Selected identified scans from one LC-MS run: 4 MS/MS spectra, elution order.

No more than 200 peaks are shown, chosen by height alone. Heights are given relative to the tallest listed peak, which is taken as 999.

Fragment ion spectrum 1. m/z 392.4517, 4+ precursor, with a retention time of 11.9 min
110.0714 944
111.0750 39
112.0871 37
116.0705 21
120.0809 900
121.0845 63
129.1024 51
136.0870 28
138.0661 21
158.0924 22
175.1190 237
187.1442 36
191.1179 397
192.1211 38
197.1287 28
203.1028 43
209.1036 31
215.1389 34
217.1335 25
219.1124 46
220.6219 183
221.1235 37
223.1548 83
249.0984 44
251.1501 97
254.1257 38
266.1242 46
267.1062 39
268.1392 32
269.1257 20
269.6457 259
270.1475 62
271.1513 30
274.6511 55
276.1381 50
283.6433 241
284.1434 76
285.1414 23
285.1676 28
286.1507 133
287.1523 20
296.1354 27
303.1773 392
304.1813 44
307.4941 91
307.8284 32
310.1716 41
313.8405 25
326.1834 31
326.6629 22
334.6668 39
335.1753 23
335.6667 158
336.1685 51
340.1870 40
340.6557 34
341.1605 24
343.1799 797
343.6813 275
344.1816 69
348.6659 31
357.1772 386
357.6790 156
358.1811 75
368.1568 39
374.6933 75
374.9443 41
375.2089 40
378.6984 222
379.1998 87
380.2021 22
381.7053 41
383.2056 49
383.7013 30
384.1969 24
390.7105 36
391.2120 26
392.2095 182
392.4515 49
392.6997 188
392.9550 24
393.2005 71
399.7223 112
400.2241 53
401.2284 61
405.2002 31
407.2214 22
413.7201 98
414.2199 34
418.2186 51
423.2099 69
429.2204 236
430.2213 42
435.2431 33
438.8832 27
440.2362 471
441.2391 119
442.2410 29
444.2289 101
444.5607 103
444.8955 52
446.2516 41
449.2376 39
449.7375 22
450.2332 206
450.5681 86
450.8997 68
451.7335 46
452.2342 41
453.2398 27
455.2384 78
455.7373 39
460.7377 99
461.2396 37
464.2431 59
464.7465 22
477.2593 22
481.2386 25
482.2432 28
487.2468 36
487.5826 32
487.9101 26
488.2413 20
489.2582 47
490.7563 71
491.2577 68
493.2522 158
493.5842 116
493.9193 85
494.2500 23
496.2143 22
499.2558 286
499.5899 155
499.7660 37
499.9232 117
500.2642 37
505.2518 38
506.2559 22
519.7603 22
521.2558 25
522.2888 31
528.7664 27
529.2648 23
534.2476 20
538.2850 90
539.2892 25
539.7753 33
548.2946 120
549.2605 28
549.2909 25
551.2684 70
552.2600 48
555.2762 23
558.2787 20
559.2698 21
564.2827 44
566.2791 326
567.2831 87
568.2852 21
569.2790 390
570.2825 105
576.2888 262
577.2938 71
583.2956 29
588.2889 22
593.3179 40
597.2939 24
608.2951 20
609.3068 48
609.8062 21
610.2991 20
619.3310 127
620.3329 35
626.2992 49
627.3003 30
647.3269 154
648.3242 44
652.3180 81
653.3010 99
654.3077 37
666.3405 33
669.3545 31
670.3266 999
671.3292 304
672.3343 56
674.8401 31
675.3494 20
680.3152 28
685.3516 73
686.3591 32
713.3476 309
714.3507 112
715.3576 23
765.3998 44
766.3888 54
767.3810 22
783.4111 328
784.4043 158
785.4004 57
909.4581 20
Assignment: AFNRSAHLTEHQR
Confidence: very strong, 99%
Mods: none
Elemental formula: C66H103N25O20
Neutral mass: 1565.778 Da
Peak annotations: 110.0714 [H immonium], 111.0750 [H immonium 13C], 112.0871 [R-NH3 immonium], 120.0809 [F immonium], 121.0845 [F immonium 13C], 158.0924 [y(1)-NH3], 175.1190 [y(1)], 187.1442 [internal LT-CO], 191.1179 [a(2)], 192.1211 [a(2) 13C], 197.1287 [internal LT-H2O], 209.1036 [internal AH], 215.1389 [internal LT], 219.1124 [b(2)], 220.6219 [y(3)++], 221.1235 [y(3)++ 13C], 223.1548 [internal HL-CO], 249.0984 [internal EH-H2O], 251.1501 [internal HL], 266.1242 [internal HQ], 267.1062 [internal EH], 271.1513 [internal NR], 276.1381 [y(4)-H2O++], 285.1414 [y(4)++], 285.1676 [y(2)-H2O], 286.1507 [y(2)-NH3], 287.1523 [y(2)-NH3 13C], 296.1354 [internal SAH], 303.1773 [y(2)], 304.1813 [y(2) 13C], 307.4941 [y(7)+++], 307.8284 [y(7)+++ 13C], 326.6629 [y(5)-H2O++], 335.6667 [y(5)++], 336.1685 [y(5)++ 13C], 344.1816 [internal LTE], 358.1811 [internal NRS], 368.1568 [internal TEH], 374.6933 [y(12)++++], 374.9443 [y(12)++++ 13C], 383.2056 [y(6)-H2O++], 392.4515 [parent++++], 418.2186 [internal FNR], 423.2099 [y(3)-NH3], 429.2204 [internal NRSA], 430.2213 [internal NRSA 13C], 440.2362 [y(3)], 441.2391 [y(3) 13C], 442.2410 [y(3) 13C2], 449.2376 [b(8)++], 449.7375 [b(8)++ 13C], 450.2332 [y(11)+++], 450.5681 [y(11)+++ 13C], 450.8997 [y(11)+++ 13C2], 451.7335 [y(7)-H2O++], 452.2342 [internal RSAH], 460.7377 [y(7)++], 461.2396 [y(7)++ 13C], 481.2386 [internal HLTE], 487.2468 [y(8)-H2O++], 489.2582 [b(4)], 490.7563 [b(9)-H2O++], 491.2577 [b(9)-H2O++ 13C], 496.2143 [internal TEHQ], 499.2558 [y(12)+++], 499.5899 [y(12)+++ 13C], 499.7660 [b(9)++], 499.9232 [y(12)+++ 13C2], 500.2642 [b(9)++ 13C], 505.2518 [internal FNRS], 506.2559 [internal FNRS 13C], 539.7753 [y(9)++], 548.2946 [a(5)], 551.2684 [y(4)-H2O], 555.2762 [b(10)-H2O++], 558.2787 [b(5)-H2O], 564.2827 [b(10)++], 569.2790 [y(4)], 570.2825 [y(4) 13C], 576.2888 [b(5)], 577.2938 [b(5) 13C], 609.3068 [y(10)-NH3++], 609.8062 [y(10)-NH3++ 13C], 619.3310 [a(6)], 620.3329 [a(6) 13C], 647.3269 [b(6)], 648.3242 [b(6) 13C], 652.3180 [y(5)-H2O], 653.3010 [y(5)-NH3], 654.3077 [y(5)-NH3 13C], 670.3266 [y(5)], 671.3292 [y(5) 13C], 672.3343 [y(5) 13C2], 674.8401 [y(11)++], 765.3998 [y(6)-H2O], 783.4111 [y(6)]

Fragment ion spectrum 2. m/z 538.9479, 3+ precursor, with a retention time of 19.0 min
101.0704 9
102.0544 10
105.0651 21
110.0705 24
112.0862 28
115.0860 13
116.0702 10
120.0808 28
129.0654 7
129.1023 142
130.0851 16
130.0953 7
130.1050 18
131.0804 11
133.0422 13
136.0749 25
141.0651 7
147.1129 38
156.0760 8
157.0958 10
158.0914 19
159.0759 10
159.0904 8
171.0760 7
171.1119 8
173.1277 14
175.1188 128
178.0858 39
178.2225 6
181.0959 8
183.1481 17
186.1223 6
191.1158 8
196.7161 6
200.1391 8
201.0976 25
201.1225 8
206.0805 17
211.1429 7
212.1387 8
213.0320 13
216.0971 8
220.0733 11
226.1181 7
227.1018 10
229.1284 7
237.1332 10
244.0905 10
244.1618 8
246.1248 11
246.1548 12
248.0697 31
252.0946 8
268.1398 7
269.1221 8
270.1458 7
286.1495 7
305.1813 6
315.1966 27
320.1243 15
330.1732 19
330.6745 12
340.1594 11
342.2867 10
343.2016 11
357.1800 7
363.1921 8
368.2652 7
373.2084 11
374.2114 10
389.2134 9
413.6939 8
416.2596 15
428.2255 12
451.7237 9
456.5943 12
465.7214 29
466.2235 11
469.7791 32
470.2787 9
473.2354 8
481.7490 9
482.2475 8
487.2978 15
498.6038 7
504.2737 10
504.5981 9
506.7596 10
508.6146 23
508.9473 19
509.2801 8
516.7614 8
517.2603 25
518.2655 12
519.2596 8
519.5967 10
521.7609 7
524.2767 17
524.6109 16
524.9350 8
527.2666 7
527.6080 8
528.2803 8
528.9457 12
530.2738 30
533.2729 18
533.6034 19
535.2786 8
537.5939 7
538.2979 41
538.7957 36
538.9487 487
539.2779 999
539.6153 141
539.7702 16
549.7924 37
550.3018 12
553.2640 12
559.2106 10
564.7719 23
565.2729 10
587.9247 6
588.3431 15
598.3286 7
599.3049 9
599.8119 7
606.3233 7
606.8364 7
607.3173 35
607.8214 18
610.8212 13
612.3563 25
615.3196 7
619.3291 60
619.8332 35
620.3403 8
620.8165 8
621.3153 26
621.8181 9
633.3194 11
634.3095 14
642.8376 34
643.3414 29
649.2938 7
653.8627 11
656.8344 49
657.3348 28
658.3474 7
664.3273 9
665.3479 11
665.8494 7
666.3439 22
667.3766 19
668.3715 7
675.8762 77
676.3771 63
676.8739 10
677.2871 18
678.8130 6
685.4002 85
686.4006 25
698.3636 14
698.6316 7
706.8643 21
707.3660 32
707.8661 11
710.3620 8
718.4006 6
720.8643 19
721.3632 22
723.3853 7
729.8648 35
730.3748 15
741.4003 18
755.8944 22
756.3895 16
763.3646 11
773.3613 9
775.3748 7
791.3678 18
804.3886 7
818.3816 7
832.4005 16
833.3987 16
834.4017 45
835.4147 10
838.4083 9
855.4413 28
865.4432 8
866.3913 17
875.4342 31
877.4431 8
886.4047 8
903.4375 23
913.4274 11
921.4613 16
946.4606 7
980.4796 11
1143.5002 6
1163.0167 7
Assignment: SC(+57.02)LRC(+57.02)PRPTLAQR
Confidence: very strong, 99%
Mods: carbamidomethylation on C2 and carbamidomethylation on C5
Elemental formula: C65H115N25O19S2
Neutral mass: 1613.822 Da
Peak annotations: 101.0704 [Q immonium], 112.0862 [R-NH3 immonium], 133.0422 [C(cam) immonium], 158.0914 [y(1)-NH3], 175.1188 [y(1)], 220.0733 [a(2)], 248.0697 [b(2)], 286.1495 [y(2)-NH3], 343.2016 [y(6)++], 456.5943 [y(11)+++], 465.7214 [b(7)++], 466.2235 [b(7)++ 13C], 469.7791 [y(8)++], 470.2787 [y(8)++ 13C], 487.2978 [y(4)], 517.2603 [b(4)], 518.2655 [b(4) 13C], 533.2729 [parent-NH3+++], 533.6034 [parent-NH3+++ 13C], 538.9487 [parent+++], 549.7924 [y(9)++], 564.7719 [b(9)++], 565.2729 [b(9)++ 13C], 588.3431 [y(5)], 619.3291 [y(10)-NH3++], 619.8332 [y(10)-NH3++ 13C], 620.3403 [y(10)-NH3++ 13C2], 621.3153 [b(10)++], 621.8181 [b(10)++ 13C], 649.2938 [a(5)], 656.8344 [b(11)++], 657.3348 [b(11)++ 13C], 668.3715 [y(6)-NH3], 675.8762 [y(11)-NH3++], 676.3771 [y(11)-NH3++ 13C], 676.8739 [y(11)-NH3++ 13C2], 677.2871 [b(5)], 685.4002 [y(6)], 686.4006 [y(6) 13C], 720.8643 [b(12)++], 721.3632 [b(12)++ 13C], 755.8944 [y(12)-NH3++], 756.3895 [y(12)-NH3++ 13C]

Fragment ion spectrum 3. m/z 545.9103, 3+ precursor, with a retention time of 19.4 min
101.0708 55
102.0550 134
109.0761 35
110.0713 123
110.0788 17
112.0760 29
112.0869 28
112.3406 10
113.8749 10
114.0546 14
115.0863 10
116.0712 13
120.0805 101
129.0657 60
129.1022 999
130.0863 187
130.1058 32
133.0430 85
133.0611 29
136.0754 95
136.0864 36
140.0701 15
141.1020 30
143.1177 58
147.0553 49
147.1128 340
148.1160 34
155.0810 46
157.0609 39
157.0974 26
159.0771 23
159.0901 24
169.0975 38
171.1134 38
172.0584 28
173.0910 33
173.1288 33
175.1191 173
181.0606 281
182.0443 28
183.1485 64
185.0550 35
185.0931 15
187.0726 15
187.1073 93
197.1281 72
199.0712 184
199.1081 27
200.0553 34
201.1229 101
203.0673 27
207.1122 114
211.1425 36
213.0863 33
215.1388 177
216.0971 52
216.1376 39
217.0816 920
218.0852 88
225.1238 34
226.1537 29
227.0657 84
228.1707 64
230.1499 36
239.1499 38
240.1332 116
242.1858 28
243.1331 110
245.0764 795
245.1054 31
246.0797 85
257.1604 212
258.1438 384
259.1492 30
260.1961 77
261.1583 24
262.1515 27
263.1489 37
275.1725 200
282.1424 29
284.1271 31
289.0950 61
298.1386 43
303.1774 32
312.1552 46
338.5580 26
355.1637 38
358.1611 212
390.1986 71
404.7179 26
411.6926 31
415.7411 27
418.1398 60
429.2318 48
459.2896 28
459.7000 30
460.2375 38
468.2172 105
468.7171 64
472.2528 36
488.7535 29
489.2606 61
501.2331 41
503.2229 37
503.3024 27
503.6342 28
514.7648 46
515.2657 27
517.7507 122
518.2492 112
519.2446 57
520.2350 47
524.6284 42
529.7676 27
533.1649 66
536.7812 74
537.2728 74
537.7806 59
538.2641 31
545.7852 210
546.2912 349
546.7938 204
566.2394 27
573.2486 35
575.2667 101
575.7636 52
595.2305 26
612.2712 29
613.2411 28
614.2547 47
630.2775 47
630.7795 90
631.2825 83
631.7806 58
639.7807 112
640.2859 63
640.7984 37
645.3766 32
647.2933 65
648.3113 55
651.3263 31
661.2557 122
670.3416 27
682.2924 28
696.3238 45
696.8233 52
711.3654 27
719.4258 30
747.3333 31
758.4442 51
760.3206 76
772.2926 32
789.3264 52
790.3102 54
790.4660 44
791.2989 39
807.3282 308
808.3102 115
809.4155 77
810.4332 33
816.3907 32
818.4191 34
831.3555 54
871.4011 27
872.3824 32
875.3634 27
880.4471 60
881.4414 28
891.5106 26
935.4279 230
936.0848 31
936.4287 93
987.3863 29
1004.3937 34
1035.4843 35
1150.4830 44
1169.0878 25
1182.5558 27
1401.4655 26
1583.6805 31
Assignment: DEIEDVKC(+57.02)QEDQK
Confidence: very strong, 99%
Mods: carbamidomethylation on C8
Elemental formula: C65H106N18O29S
Neutral mass: 1634.709 Da
Peak annotations: 101.0708 [Q immonium], 102.0550 [E immonium], 129.1022 [y(1)-H2O], 130.0863 [y(1)-NH3], 130.1058 [y(1)-H2O 13C], 133.0430 [C(cam) immonium], 147.1128 [y(1)], 148.1160 [y(1) 13C], 215.1388 [internal EI-CO], 217.0816 [a(2)], 218.0852 [a(2) 13C], 225.1238 [internal EI-H2O], 227.0657 [b(2)-H2O], 228.1707 [internal VK], 243.1331 [internal EI], 245.0764 [b(2)], 246.0797 [b(2) 13C], 257.1604 [y(2)-H2O], 258.1438 [y(2)-NH3], 259.1492 [y(2)-NH3 13C], 275.1725 [y(2)], 289.0950 [internal C(+57.02)Q], 358.1611 [b(3)], 390.1986 [y(3)], 418.1398 [internal C(+57.02)QE], 459.7000 [y(7)-NH3++], 468.2172 [y(7)++], 468.7171 [y(7)++ 13C], 501.2331 [y(4)-H2O], 517.7507 [y(8)++], 518.2492 [y(8)++ 13C], 519.2446 [y(4)], 533.1649 [internal C(+57.02)QED], 575.2667 [y(9)++], 575.7636 [y(9)++ 13C], 630.2775 [y(5)-NH3], 630.7795 [y(10)-H2O++], 631.2825 [y(10)-H2O++ 13C], 631.7806 [y(10)-H2O++ 13C2], 639.7807 [y(10)++], 640.2859 [y(10)++ 13C], 647.2933 [y(5)], 696.3238 [y(11)++], 696.8233 [y(11)++ 13C], 789.3264 [y(6)-H2O], 790.3102 [y(6)-NH3], 807.3282 [y(6)], 935.4279 [y(7)], 936.4287 [y(7) 13C]

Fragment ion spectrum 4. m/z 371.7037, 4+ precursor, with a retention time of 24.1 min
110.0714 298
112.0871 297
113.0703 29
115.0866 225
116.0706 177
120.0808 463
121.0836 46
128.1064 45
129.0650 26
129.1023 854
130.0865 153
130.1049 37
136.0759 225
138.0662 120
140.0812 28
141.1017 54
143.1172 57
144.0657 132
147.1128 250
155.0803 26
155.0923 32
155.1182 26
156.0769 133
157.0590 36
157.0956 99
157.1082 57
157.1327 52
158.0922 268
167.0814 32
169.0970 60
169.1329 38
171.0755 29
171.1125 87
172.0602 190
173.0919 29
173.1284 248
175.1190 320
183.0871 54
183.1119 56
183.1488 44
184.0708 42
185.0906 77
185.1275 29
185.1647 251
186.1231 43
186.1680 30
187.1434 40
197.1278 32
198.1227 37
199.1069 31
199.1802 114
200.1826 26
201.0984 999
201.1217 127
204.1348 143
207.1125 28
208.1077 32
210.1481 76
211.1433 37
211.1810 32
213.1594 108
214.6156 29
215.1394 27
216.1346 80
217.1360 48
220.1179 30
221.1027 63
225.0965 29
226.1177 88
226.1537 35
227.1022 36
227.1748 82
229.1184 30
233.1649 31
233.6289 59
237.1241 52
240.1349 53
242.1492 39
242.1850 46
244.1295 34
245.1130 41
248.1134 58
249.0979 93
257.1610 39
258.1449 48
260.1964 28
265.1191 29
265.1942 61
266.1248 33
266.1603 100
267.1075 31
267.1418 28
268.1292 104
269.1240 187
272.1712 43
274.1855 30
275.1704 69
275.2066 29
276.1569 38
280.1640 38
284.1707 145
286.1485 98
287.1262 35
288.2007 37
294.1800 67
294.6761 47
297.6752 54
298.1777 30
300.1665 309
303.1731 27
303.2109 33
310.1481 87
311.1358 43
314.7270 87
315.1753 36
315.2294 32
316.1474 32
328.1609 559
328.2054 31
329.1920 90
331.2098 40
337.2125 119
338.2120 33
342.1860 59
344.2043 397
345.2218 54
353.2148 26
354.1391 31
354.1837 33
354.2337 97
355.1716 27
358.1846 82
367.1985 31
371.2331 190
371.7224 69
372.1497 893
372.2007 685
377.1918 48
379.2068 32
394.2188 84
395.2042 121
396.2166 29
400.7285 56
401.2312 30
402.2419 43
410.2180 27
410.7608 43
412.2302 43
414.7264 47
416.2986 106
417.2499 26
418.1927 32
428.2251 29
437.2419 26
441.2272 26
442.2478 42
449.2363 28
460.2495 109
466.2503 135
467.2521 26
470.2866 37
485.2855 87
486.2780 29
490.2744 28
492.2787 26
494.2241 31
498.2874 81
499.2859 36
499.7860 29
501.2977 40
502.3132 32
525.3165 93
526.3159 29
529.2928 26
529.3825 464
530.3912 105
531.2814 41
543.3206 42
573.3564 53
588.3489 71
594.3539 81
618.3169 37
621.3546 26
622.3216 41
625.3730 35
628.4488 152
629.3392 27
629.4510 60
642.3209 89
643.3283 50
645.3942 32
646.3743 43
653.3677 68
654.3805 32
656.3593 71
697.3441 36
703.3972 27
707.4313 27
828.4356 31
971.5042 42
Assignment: PSISKSDLMIQHK
Confidence: strong, 90%
Mods: none
Elemental formula: C64H110N18O20S
Neutral mass: 1482.786 Da
Peak annotations: 110.0714 [H immonium], 129.1023 [y(1)-H2O], 130.0865 [y(1)-NH3], 130.1049 [y(1)-H2O 13C], 147.1128 [y(1)], 157.0956 [a(2)], 167.0814 [b(2)-H2O], 185.0906 [b(2)], 266.1603 [y(2)-H2O], 267.1418 [y(2)-NH3], 280.1640 [b(3)-H2O], 284.1707 [y(2)], 358.1846 [b(7)++], 367.1985 [y(9)+++], 394.2188 [y(3)-H2O], 395.2042 [y(3)-NH3], 396.2166 [y(10)+++], 412.2302 [y(3)], 414.7264 [b(8)++], 525.3165 [y(4)], 526.3159 [y(4) 13C], 656.3593 [y(5)], 697.3441 [b(7)-H2O], 828.4356 [b(8)], 971.5042 [y(8)]

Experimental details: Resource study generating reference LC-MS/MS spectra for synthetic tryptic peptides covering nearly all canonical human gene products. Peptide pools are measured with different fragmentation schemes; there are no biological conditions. Fragmentation = HCD. Material: synthetic peptides.